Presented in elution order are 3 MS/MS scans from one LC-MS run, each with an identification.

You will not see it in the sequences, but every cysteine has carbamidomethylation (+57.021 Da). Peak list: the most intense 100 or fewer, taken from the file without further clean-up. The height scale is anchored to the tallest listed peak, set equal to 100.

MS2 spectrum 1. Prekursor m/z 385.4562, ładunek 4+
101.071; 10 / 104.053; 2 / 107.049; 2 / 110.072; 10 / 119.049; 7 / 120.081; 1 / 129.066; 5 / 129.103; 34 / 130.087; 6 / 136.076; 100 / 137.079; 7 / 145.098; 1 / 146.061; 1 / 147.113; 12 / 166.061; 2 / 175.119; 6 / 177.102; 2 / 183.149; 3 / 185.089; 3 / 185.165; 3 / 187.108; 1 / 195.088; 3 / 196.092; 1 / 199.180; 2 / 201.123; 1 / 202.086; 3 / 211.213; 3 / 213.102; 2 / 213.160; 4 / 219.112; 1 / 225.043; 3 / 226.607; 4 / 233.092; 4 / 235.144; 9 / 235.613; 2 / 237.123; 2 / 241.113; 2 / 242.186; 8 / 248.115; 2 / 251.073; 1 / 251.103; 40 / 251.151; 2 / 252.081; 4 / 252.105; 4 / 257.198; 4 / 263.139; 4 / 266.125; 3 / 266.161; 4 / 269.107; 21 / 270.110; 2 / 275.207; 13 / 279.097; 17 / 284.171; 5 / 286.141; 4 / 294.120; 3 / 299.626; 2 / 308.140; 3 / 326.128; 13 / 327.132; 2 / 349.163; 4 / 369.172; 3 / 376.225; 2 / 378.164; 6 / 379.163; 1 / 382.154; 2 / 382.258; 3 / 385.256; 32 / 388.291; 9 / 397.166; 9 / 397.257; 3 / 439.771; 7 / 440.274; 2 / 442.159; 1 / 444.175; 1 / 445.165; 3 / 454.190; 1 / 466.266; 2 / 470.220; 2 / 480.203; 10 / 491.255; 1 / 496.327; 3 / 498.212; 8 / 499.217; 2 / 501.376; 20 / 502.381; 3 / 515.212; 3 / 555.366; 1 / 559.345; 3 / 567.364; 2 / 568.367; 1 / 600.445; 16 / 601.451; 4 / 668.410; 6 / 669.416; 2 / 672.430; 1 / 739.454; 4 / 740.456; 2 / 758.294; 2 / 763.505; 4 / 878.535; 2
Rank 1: MHGATYDYVLLKK
Est. probability: 0.99
Formula: C71H111N17O19S | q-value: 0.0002 | Protein match: Pyridoxal phosphate-dependent transferase (CD630_25020, Q182I8)
Identified fragments: Y immonium = 136.076, int YD-CO = 251.103, y1-H2O = 129.103, b2 = 269.107, y4 = 501.376, int YD = 279.097, y5 = 600.445, b3 = 326.128, y2 = 275.207, y1 = 147.113, H immonium = 110.072, b5-H2O = 480.203, int GA-CO = 101.071, b4 = 397.166, int YV-CO = 235.144, y3 = 388.291, b5 = 498.212, int LK = 242.186, y7++ = 439.771, Y immonium iso1 = 137.079, y1-NH3 = 130.087, int DYV = 378.164, int GA = 129.066, int VL = 213.160, y5 iso1 = 601.451, y6 = 763.505, int YD-CO iso1 = 252.105, y2-H2O = 257.198, int YV = 263.139, int HGA = 266.125, a4 = 369.172, int HG = 195.088, y4 iso1 = 502.381, y6++ = 382.258, int VL-CO = 185.165, y7 = 878.535, y7++ iso1 = 440.274, M immonium = 104.053, b2 iso1 = 270.110, int YVL = 376.225, b3 iso1 = 327.132, b5 iso1 = 499.217, b7-H2O = 758.294, a5 = 470.220, a2 = 241.113, int YDY = 442.159, int HG iso1 = 196.092

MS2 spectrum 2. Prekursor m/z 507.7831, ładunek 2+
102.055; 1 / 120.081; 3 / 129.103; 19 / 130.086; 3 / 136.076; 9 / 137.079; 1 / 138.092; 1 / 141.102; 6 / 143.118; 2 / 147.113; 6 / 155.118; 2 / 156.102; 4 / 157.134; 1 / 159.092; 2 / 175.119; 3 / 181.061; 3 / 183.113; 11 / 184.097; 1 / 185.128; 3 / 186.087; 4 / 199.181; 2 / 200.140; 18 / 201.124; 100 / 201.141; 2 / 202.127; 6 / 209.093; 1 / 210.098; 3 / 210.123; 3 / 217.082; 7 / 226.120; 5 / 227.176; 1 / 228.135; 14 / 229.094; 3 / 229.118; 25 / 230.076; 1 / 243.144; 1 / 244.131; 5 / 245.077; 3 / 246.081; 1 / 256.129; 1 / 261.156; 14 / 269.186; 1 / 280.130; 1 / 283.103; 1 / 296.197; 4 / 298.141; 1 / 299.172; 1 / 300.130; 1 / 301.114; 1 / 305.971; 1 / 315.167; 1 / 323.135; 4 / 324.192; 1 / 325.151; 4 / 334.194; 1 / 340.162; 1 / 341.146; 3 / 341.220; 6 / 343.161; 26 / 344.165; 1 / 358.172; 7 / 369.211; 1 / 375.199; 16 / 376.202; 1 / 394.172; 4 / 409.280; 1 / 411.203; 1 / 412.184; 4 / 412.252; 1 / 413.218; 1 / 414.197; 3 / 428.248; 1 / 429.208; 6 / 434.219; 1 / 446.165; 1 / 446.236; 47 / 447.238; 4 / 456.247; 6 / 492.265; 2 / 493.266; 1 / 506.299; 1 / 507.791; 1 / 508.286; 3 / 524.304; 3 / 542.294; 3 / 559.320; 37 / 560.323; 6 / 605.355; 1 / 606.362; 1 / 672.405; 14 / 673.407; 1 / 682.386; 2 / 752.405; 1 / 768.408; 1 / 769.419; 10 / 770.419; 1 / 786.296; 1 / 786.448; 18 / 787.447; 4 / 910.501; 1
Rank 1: DLNLIANNK
Est. probability: 0.99
Formula: C43H75N13O15 | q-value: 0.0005 | Protein match: RNA polymerase sigma-54 factor (rpoN, Q181U0)
Identified fragments: a2 = 201.124, y4 = 446.236, y5 = 559.320, b3 = 343.161, b2 = 229.118, y1-H2O = 129.103, y7 = 786.448, int LN-CO = 200.140, y3 = 375.199, y2 = 261.156, y6 = 672.405, int LN = 228.135, y7-NH3 = 769.419, y3-NH3 = 358.172, int LNL = 341.220, a2 iso1 = 202.127, y5 iso1 = 560.323, y1 = 147.113, b4 = 456.247, y4-NH3 = 429.208, y2-NH3 = 244.131, int AN = 186.087, y4 iso1 = 447.238, y7 iso1 = 787.447, b3-H2O = 325.151, y1-NH3 = 130.086, y5-NH3 = 542.294, int NN = 229.094, int IA = 185.128, int LN-CO iso1 = 201.141, int LI-CO = 199.181, y6 iso1 = 673.407, int ANN = 300.130, a3 = 315.167, y3 iso1 = 376.202, int IA-CO = 157.134, int IAN = 299.172, a4 = 428.248, int LI = 227.176, y7-NH3 iso1 = 770.419, b3 iso1 = 344.165, int IANN = 413.218, y2-H2O = 243.144

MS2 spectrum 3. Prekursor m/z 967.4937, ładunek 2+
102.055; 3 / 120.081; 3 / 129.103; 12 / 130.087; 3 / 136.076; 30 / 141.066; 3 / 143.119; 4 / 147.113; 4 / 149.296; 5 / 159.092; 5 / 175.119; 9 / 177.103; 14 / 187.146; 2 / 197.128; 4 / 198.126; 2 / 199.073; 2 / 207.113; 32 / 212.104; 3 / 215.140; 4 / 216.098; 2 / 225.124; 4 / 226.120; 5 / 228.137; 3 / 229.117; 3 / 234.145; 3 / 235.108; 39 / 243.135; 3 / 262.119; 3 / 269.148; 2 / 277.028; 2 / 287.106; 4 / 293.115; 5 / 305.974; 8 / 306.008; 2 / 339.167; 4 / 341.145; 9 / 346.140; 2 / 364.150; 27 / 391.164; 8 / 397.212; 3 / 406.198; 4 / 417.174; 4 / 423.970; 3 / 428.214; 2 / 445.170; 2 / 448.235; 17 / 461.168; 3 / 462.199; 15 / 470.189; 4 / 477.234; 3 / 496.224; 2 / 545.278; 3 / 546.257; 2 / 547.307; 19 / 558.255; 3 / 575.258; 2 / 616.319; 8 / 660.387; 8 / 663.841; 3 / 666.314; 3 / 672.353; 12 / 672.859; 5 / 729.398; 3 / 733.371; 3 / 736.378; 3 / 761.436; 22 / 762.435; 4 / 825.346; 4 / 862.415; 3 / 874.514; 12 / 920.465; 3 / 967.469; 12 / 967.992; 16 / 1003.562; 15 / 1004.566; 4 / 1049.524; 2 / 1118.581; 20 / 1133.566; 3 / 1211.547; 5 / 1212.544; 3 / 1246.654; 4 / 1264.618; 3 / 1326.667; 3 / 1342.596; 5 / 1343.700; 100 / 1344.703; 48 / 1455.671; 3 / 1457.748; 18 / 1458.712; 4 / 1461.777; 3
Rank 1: AYELNPQDEITIVCLR
Est. probability: 0.90
Formula: C84H136N22O28S | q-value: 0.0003 | Protein match: Tetratricopeptide repeat protein (CD630_07140, Q189R1)
Identified fragments: y11 = 1343.700, y11 iso1 = 1344.703, b2 = 235.108, a2 = 207.113, Y immonium = 136.076, b3 = 364.150, y6 = 761.436, y9 = 1118.581, y4 = 547.307, y12 = 1457.748, y3 = 448.235, y8 = 1003.562, y11++ = 672.353, y7 = 874.514, int PQD = 341.145, y1 = 175.119, y5 = 660.387, int PQ = 226.120, y11++ iso1 = 672.859, int YE = 293.115, int YEL = 406.198, int EL-H2O = 225.124, y8 iso1 = 1004.566, int IT = 215.140, y6 iso1 = 762.435, int PQDE = 470.189, y10 = 1246.654, int IT-H2O = 197.128, E immonium = 102.055, int LN = 228.137, y11-NH3 = 1326.667, y11-NH3++ = 663.841, int EL = 243.135, b4 = 477.234, int NP = 212.104, int IT-CO = 187.146, int PQ-CO = 198.126, b3-H2O = 346.140

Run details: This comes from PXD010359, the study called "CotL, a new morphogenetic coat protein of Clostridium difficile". Biological source: Clostridioides difficile 630. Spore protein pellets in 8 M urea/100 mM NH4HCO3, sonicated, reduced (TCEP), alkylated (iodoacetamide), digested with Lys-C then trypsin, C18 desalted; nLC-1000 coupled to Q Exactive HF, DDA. Sample details: strain: 630; material: spores; extract: total spore proteins, urea 8 M. Enzyme used for proteolysis: trypsin. The peptide ions were fragmented by HCD; the mass spectrometer was Q Exactive HF.